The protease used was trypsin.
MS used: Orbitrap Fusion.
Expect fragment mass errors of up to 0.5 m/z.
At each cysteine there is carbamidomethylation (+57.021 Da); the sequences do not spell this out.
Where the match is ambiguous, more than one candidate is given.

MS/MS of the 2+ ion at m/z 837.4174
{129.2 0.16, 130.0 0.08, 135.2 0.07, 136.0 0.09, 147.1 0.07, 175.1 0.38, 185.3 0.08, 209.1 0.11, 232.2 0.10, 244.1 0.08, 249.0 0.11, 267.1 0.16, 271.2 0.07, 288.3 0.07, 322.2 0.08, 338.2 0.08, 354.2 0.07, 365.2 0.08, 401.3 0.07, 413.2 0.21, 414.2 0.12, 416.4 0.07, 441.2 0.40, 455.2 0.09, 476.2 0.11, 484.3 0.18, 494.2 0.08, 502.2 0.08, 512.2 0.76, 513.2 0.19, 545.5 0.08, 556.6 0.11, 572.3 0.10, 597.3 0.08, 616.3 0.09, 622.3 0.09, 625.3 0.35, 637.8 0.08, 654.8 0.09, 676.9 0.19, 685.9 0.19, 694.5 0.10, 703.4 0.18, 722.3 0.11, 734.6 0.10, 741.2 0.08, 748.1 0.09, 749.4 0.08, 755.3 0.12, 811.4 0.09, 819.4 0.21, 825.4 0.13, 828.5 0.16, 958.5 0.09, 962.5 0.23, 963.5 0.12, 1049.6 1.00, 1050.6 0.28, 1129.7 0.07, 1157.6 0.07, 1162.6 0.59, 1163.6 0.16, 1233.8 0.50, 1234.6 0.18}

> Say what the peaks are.
175.1 y1, 288.3 y2, 401.3 y3, 616.3 y6, 703.4 y7, 962.5 y9, 1049.6 y10, 1162.6 y11, 1233.8 y12, 685.9 y13²⁺, 441.2 b4, 512.2 b5, 625.3 b6, 1129.7 b11, 271.2 y2-NH3, 494.2 b5-H2O, 147.1 a2, 413.2 a4, 484.3 a5, 597.3 a6, 828.5 p-H2O²⁺, 513.2 b5+i, 963.5 y9+i, 1050.6 y10+i, 1163.6 y11+i, 1234.6 y12+i

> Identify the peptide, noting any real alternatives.
SSEHAISCVSAGSILR
Estimated confidence: 0.99

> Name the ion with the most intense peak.
The peak at m/z 1049.6 is the ion y10, which here means the last 10 residues (SCVSAGSILR), charge 1+.

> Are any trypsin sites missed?
No.

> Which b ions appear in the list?
b4, b5, b6 and b11.